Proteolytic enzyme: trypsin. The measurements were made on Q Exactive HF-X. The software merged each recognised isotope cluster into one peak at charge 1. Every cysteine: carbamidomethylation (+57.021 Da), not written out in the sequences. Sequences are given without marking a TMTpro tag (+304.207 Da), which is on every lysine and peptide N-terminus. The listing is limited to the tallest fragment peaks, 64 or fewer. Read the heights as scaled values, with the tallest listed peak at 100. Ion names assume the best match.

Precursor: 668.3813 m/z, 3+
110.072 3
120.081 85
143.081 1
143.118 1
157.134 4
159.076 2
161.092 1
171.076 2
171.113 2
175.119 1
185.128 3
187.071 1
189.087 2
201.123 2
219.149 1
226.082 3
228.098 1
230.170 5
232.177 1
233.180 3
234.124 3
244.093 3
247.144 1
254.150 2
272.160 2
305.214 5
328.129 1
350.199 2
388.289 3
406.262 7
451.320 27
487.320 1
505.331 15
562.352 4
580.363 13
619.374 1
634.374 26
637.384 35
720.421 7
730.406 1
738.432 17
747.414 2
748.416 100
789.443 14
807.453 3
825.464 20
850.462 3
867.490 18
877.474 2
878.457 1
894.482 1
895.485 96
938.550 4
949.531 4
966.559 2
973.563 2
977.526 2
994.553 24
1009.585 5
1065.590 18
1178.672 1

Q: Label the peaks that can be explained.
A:
b_4: 748.416
b_5: 895.485
immonium F: 120.081
y_3: 637.384
y_1: 451.320
b_3: 634.374
b_6: 994.553
y_5: 825.464
b_7: 1065.590
a_5: 867.490
y_4: 738.432
b_2: 505.331
y_2: 580.363
b_1: 406.262
y_4-H2O: 720.421
y_7: 1009.585
intact tag: 305.214
y_6: 938.550
int. AL-CO: 157.134
y_2-H2O: 562.352
int. EN: 244.093
y_5-H2O: 807.453
int. AL: 185.128
int. EN-H2O: 226.082
int. VA: 171.113
int. ST-H2O: 171.076
b_5-H2O: 877.474
int. ALS-H2O: 254.150
int. LS: 201.123
b_6-NH3: 977.526
int. TG: 159.076
int. ST: 189.087
a_6: 966.559
int. ALS: 272.160
y_3-H2O: 619.374
b_5-NH3: 878.457
b_4-H2O: 730.406
int. GE: 187.071
b_2-H2O: 487.320
int. ST-CO: 161.092
int. FV: 247.144
int. VA-CO: 143.118
b_8: 1178.672
int. FV-CO: 219.149

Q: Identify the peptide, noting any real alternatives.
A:
  TVENFVALSTGEK [99%]

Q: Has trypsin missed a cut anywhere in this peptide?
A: None were missed.

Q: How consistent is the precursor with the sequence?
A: Since the calculated m/z is 668.3817, the error works out to -0.6 ppm.